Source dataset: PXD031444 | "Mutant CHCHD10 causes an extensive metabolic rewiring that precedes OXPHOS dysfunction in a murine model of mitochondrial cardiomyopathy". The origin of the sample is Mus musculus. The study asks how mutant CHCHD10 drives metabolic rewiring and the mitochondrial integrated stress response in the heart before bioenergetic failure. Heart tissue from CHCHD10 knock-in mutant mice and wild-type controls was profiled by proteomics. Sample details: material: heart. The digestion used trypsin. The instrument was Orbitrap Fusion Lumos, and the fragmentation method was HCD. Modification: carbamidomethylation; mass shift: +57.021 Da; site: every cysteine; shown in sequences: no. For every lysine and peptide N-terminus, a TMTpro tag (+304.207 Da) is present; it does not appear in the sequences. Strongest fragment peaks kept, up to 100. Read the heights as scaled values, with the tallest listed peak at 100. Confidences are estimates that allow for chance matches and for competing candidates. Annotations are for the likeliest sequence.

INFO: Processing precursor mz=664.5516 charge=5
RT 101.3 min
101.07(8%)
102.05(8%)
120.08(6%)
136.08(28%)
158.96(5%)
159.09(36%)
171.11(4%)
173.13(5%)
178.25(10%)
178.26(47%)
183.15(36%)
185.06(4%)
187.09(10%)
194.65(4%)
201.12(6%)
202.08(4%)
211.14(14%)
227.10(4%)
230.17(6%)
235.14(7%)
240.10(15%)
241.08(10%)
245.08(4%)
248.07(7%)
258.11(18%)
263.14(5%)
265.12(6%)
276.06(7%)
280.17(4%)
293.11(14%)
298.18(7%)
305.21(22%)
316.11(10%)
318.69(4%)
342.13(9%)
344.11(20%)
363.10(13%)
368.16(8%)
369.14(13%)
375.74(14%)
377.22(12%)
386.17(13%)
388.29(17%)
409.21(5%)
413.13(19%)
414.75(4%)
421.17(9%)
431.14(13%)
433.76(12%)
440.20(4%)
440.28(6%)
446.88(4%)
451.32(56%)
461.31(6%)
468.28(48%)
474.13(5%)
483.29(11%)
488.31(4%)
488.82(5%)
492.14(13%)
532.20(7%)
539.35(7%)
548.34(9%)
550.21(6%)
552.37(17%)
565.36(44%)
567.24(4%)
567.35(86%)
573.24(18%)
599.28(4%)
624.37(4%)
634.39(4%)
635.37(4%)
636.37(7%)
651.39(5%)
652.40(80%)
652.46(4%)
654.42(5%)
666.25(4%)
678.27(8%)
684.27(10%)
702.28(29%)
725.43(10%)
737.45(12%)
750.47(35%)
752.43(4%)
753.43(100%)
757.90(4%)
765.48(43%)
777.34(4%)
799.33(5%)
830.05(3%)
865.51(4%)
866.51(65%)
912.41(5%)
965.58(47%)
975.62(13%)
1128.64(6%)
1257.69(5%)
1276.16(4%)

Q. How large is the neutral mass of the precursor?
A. 3317.722 Da. Working: subtract the proton mass 1.00728 from the m/z, then multiply by 5.

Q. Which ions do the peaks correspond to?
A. 451.32: y1 +K | 565.36: y2 +N | 652.40: y3 +S | 765.48: y4 +L | 975.62: y6 +PI | 488.31: y6(2+) | 468.28: b1 +Y | 567.35: b2 +V | 753.43: b3 +W | 866.51: b4 +L | 965.58: b5 +V | 1128.64: b6 +Y | 1257.69: b7 +E | 548.34: y2-NH3 | 634.39: y3-H2O | 635.37: y3-NH3 | 440.28: a1 | 539.35: a2 | 725.43: a3 | 173.13: internal-LS-CO | 183.15: internal-PL-CO | 201.12: internal-LS | 202.08: internal-SN | 211.14: internal-PL | 227.10: internal-EP | 235.14: internal-VY-CO | 240.10: internal-EQ-H2O | 245.08: internal-DE | 248.07: internal-SC | 258.11: internal-EQ | 263.14: internal-VY | 265.12: internal-YE-CO | 276.06: internal-CD | 280.17: internal-PLS-H2O | 293.11: internal-YE | 298.18: internal-PLS | 342.13: internal-DEP | 363.10: internal-SCD | 368.16: internal-QEQ-H2O | 386.17: internal-QEQ | 421.17: internal-YEQ | 492.14: internal-SCDE | 550.21: internal-YEQE | 573.24: internal-PLSCD | 702.28: internal-PLSCDE | 101.07: imm. Q | 102.05: imm. E | 136.08: imm. Y | 159.09: imm. W | 305.21: tag ion

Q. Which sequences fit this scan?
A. YVWLVYEQEQPLSCDEPILSNK, 99%

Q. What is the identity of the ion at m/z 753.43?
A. The m/z 753.43 peak is b3, meaning the first 3 residues (YVW), charge 1+.

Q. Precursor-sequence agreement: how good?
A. Using the theoretical m/z of 664.5501, one obtains an error of +2.3 ppm.

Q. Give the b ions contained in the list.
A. b1, b2, b3, b4, b5, b6 and b7.